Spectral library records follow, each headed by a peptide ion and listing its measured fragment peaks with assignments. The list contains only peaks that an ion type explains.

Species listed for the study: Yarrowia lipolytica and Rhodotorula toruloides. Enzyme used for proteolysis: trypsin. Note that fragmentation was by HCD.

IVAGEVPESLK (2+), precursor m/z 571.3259
129.07	1	int(AG)
129.10	3	y1-H2O
143.12	1	int(VA-CO)
147.11	2	y1
171.11	2	int(VA)
173.13	1	int(SL-CO)
185.16	61	a2
201.12	2	int(SL)
213.16	30	b2
227.10	2	int(PE)
228.13	1	int(VAG)
229.12	2	int(EV)
258.11	4	int(AGE)
284.20	3	b3
314.14	2	int(PES)
347.23	4	y3
357.18	4	int(VAGE)
427.22	1	int(PESL)
456.25	1	y9-H2O^2
470.26	2	b5
555.32	2	y5-H2O
573.32	34	y5
672.39	10	y6
801.44	4	y7
858.46	24	y8
929.49	100	y9
1028.56	8	y10
How sure: very high, 99%

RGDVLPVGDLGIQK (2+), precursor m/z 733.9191
129.10	12	y1-H2O
130.09	7	y1-NH3
147.11	19	y1
171.11	3	int(LG)
242.15	3	int(IQ)
257.16	17	y2-H2O
258.14	26	y2-NH3
275.17	29	y2
286.14	2	int(GDL)
312.13	3	b3-NH3
329.16	23	b3
369.18	6	int(PVGD)
388.26	7	y3
428.23	8	b4
445.28	14	y4
455.24	4	b9^2
511.78	3	b10^2
513.32	4	a5
539.28	4	int(PVGDLG)
540.30	13	b11^2
541.31	43	b5
558.36	49	y5
596.84	5	b12^2
638.36	2	b6
651.86	2	b13-H2O^2
673.39	3	y6
709.43	4	a7
724.91	14	precursor-H2O^2
725.41	39	precursor-NH3^2
730.41	8	y7
737.43	15	b7
794.45	5	b8
811.47	3	y8-H2O
892.46	5	b9-NH3
908.52	3	y9-H2O
909.48	100	b9
926.53	30	y9
1022.56	19	b10
1039.62	5	y10
1079.58	56	b11
1138.68	14	y11
1164.67	35	a12
1175.64	2	b12-NH3
1192.67	70	b12
1292.73	4	y13-H2O
1310.73	3	y13
1320.73	32	b13
How sure: very high, 99%

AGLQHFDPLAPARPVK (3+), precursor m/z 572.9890
110.07	5	H immonium
120.08	24	F immonium
129.10	4	y1-H2O
147.11	5	y1
157.13	4	int(LA-CO)
183.15	7	int(PL-CO)
185.13	6	int(LA)
211.14	5	int(PL)
325.20	5	int(PAR)
334.21	43	y6^2
369.73	12	y7^2
385.18	7	b7^2
400.16	4	int(HFD)
433.71	15	b8^2
474.80	9	y9^2
490.25	10	b9^2
525.77	7	b10^2
570.37	5	y5
654.33	4	b6
667.42	100	y6
674.38	18	y12^2
738.46	36	y7
751.35	16	b7-H2O
769.36	40	b7
785.93	5	b15^2
866.41	17	b8
948.59	4	y9
979.50	18	b9
1050.53	14	b10
How sure: very high, 99%